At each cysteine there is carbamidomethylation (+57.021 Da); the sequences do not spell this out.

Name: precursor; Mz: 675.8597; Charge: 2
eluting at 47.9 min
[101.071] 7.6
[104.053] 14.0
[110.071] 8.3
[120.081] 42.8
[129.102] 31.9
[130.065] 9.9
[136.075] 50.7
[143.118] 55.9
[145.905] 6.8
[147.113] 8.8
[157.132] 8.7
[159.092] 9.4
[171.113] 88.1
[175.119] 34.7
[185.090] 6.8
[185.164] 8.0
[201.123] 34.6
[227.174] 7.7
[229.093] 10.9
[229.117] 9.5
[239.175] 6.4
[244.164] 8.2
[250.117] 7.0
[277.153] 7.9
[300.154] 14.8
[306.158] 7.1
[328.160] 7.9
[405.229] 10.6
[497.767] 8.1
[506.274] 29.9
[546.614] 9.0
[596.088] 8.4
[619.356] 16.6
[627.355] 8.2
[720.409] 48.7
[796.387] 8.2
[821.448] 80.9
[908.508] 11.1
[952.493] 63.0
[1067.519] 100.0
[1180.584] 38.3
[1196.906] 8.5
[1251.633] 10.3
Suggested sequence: VALDMTTLTVMR
Certainty: 99%
Molecular formula: C57H103N15O18S2 | Monoisotopic mass: 1349.7047 Da | Precursor error: +0.1 ppm | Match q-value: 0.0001 | From protein: 26S proteasome regulatory subunit (TGGT1_228210, A0A125YUA9) | Position in protein: 108-119 | Species: Toxoplasma gondii | Precursor neutral mass: 1349.705 Da | Stretches of unproven order: none
Peak assignments:
[101.071] 7.6 "n/a"
[104.053] 14.0 "imm M"
[110.071] 8.3 "n/a"
[120.081] 42.8 "n/a"
[129.102] 31.9 "n/a"
[130.065] 9.9 "n/a"
[136.075] 50.7 "n/a"
[143.118] 55.9 "a2"
[145.905] 6.8 "n/a"
[147.113] 8.8 "n/a"
[157.132] 8.7 "n/a"
[159.092] 9.4 "n/a"
[171.113] 88.1 "b2"
[175.119] 34.7 "y1"
[185.090] 6.8 "n/a"
[185.164] 8.0 "n/a"
[201.123] 34.6 "int TV"
[227.174] 7.7 "n/a"
[229.093] 10.9 "n/a"
[229.117] 9.5 "int LD"
[239.175] 6.4 "n/a"
[244.164] 8.2 "n/a"
[250.117] 7.0 "n/a"
[277.153] 7.9 "n/a"
[300.154] 14.8 "int ALD"
[306.158] 7.1 "y2"
[328.160] 7.9 "n/a"
[405.229] 10.6 "y3"
[497.767] 8.1 "n/a"
[506.274] 29.9 "y4"
[546.614] 9.0 "n/a"
[596.088] 8.4 "n/a"
[619.356] 16.6 "y5"
[627.355] 8.2 "n/a"
[720.409] 48.7 "y6"
[796.387] 8.2 "n/a"
[821.448] 80.9 "y7"
[908.508] 11.1 "n/a"
[952.493] 63.0 "y8"
[1067.519] 100.0 "y9"
[1180.584] 38.3 "y10"
[1196.906] 8.5 "n/a"
[1251.633] 10.3 "y11"

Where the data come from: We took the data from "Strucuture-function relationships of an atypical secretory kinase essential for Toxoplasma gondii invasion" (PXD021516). Species: Toxoplasma gondii GT1. Proteins were proteolysed with trypsin. Instrument: Q Exactive Plus.